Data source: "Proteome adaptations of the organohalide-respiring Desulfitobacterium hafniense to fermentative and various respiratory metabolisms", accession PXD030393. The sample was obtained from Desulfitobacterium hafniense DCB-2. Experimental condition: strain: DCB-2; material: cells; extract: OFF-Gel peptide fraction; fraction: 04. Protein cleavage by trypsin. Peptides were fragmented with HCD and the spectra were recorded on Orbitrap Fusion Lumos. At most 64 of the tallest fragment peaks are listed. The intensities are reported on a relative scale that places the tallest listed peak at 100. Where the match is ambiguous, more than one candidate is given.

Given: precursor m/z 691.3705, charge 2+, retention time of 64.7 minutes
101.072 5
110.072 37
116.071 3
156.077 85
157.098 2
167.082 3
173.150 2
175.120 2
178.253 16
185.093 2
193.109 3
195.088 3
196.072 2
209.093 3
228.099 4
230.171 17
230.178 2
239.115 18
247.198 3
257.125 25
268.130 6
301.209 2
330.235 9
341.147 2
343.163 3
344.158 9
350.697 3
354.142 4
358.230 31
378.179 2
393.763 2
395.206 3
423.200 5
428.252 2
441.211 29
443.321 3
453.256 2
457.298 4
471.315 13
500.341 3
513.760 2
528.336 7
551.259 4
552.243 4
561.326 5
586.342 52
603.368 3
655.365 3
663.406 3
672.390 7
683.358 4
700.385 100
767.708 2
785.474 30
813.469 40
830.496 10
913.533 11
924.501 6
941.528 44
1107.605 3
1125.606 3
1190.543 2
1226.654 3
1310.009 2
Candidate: [TMT6plex]-QLDNIQPSTH (99%)
Modifications: a TMT 6/10/11-plex tag on the N-terminus | Mass error: +4.6 ppm | Cleavages seen: 9 of 9 | Protein match: Anti-sigma F factor (spoIIAB, B8FPM7) | Order taken from the database: none
Peak labels:
101.072: immonium Q
110.072: immonium H
156.077: y1
157.098: PS-28 internal
167.082: PS-18 internal
185.093: PS internal
230.171: whole tag
239.115: y2-18
257.125: y2
330.235: a1
343.163: LDN internal
344.158: y3
358.230: b1
423.200: y4-18
441.211: y4
443.321: a2
471.315: b2
551.259: y5-18
552.243: y5-17
586.342: b3
672.390: a4
683.358: b4-17
700.385: b4
785.474: a5
813.469: b5
913.533: a6
924.501: b6-17
941.528: b6
1107.605: b8-18
1125.606: b8
1226.654: b9